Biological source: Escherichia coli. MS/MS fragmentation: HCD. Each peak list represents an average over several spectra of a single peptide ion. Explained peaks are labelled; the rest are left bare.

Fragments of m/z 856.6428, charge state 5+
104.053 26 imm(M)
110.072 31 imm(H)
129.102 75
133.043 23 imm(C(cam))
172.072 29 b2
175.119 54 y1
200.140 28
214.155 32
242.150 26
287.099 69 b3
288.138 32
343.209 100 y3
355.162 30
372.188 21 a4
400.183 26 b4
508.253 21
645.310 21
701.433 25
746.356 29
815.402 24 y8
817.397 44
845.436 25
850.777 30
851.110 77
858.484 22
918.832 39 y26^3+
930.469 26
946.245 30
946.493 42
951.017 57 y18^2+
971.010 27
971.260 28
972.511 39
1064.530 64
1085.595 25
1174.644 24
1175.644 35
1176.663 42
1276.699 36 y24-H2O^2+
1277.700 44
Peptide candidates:
  GNDLVLGSHMLEVC(cam)PSIAVEEKPILDVQHLGIGGKDDPAR	toss-up, 60%